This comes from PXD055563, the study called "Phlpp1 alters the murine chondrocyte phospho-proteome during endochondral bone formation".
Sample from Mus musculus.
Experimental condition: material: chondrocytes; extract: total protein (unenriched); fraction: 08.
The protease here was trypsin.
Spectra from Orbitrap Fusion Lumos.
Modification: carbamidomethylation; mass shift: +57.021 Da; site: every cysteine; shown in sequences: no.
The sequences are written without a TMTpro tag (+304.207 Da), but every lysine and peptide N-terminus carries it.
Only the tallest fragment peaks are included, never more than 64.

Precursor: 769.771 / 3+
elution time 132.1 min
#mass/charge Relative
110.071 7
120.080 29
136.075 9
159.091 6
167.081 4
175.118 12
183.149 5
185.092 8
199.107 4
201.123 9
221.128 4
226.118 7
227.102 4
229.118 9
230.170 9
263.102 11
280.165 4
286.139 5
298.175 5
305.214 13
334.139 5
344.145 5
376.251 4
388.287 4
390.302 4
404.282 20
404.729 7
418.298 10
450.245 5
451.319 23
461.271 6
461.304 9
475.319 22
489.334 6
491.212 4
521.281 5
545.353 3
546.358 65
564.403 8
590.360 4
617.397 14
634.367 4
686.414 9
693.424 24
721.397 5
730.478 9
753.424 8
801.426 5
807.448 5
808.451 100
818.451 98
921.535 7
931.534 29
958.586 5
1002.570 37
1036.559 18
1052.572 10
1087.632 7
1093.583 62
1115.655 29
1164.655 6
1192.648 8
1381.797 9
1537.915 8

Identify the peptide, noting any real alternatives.
1. VAAFDLDGVLALPSIAGAFR - 99%

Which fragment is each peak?
120.080: immonium F, 167.081: int(PS-H2O), 175.118: y1, 185.092: int(PS), 201.123: int(SI), 229.118: int(DL), 263.102: int(FD), 280.165: int(LPS-H2O), 286.139: int(LDG), 298.175: int(LPS), 305.214: intact tag, 334.139: int(AFD), 344.145: int(DLD), 404.282: b1, 450.245: y4, 475.319: b2, 491.212: int(FDLD), 521.281: y5, 546.358: b3, 634.367: y6, 693.424: b4, 721.397: y7, 801.426: y8-NH3, 808.451: b5, 818.451: y8, 921.535: b6, 931.534: y9, 1002.570: y10, 1036.559: b7, 1093.583: b8, 1115.655: y11, 1164.655: a9, 1192.648: b9